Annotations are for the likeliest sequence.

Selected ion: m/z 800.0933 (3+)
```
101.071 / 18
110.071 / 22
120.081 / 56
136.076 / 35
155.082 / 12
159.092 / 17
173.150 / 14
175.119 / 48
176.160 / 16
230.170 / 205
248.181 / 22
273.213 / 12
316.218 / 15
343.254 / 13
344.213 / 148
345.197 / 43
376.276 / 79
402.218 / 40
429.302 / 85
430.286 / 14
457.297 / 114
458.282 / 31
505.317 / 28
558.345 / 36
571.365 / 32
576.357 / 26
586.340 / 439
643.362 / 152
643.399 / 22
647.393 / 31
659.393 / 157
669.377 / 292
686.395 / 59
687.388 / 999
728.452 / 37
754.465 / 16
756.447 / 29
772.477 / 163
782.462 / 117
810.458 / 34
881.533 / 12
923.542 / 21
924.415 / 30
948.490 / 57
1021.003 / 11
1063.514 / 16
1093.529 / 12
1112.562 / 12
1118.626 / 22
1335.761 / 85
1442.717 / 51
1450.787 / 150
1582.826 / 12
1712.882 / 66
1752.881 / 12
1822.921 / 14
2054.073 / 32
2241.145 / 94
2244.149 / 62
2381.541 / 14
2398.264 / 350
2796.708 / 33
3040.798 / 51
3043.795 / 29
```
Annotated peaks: 376.276 = y1, 505.317 = y2, 576.357 = y3, 647.393 = y4, 810.458 = y5, 923.542 = y6, 1335.761 = y9, 1450.787 = y10, 1712.882 = y12, 2054.073 = y15, 345.197 = b1, 458.282 = b2, 571.365 = b3, 686.395 = b4, 948.490 = b6, 1063.514 = b7, 1822.921 = b13, 558.345 = y3-H2O, 430.286 = a2, 2398.264 = precursor, 101.071 = Q immonium, 120.081 = F immonium, 136.076 = Y immonium, 230.170 = intact tag
Candidate peptides:
1) (tmt)-DLIDFDDRQQIYAAEK(tmt) 99%
Formula: C101[13C]8H170N24[15N]2O34
Matched intensity: 31%
Taxon: Homo sapiens
Neutral mass: 2397.258 Da
Residues whose order the peaks leave open: F5-D6, R8-Q10

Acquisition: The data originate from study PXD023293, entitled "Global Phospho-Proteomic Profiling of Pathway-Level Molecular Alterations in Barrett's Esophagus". Organism(s): Homo sapiens. Sample details: material: esophageal biopsy; multiplexed: Barrett's esophagus, paired adjacent normal and non-Barrett's control biopsies. Enzyme: trypsin. Acquisition instrument: Q Exactive HF-X. The software merged each recognised isotope cluster into one peak at charge 1.